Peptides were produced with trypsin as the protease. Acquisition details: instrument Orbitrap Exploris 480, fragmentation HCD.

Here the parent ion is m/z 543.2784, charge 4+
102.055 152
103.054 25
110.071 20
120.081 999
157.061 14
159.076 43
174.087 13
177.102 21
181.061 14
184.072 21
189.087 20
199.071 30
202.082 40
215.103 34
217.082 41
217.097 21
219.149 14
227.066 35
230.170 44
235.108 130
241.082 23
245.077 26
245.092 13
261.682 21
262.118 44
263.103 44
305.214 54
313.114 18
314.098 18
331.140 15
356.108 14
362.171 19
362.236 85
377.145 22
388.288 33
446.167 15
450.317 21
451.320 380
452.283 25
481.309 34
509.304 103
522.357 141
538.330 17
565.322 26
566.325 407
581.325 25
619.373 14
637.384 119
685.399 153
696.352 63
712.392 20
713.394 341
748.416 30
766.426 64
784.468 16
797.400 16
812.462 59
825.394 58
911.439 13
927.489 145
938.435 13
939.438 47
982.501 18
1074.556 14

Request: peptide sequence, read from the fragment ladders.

The precursor at m/z 543.2784 with charge 4+ has a neutral mass of 2169.084 Da.

Take water plus a proton (19.018) as the start and read the y series from the C-terminus:
y1 451.320: +432.302 = K(+304.21)
y2 522.357: +71.037 = A
y3 637.384: +115.027 = D
y4 766.426: +129.042 = E
y6 982.501: +216.075 = possibly D + T, or E + S (order not shown)
Gap between the last y ion and the whole peptide (MH+): 1187.59 = an open gap

Reading the b ions from the N-terminus, with a proton (1.007) as the start:
b1 362.236: +361.229 = G with the terminal +304.21
b2 509.304: +147.068 = F
b3 566.325: +57.021 = G
b4 713.394: +147.069 = F
b5 812.462: +99.068 = V
b6 927.489: +115.027 = D
b7 1074.556: +147.067 = F

b 1074.556 plus y 982.501 differs from the neutral mass plus two protons by 114.04 = N

Combined: [TMTpro]-GFGFVDFN[gap 216.075]EDAK[TMTpro]. These steps give only the mass of each gap.

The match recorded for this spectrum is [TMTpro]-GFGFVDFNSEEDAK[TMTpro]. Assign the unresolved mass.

216.075: SE, 216.075 by calculation
Total: 2169.088 Da calculated, 2169.084 Da from the precursor.

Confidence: confident
Assignments: y1 at 451.320, y2 at 522.357, y2²⁺ at 261.682, y3 at 637.384, y4 at 766.426, y6 at 982.501, b1 at 362.236, b2 at 509.304, b3 at 566.325, b4 at 713.394, b5 at 812.462, b6 at 927.489, b7 at 1074.556, y3-H2O at 619.373, y4-H2O at 748.416, a2 at 481.309, a3 at 538.330, a4 at 685.399, a5 at 784.468, NS-CO internal at 174.087, NS-H2O internal at 184.072, SE-CO internal at 189.087, SE-H2O internal at 199.071, NS internal at 202.082, VD internal at 215.103, SE internal at 217.082, ED-H2O internal at 227.066, DF-CO internal at 235.108, ED internal at 245.077, FN internal at 262.118, DF internal at 263.103, FVD internal at 362.171, DFN internal at 377.145, imm. E at 102.055, imm. F at 120.081, cleaved tag at 305.214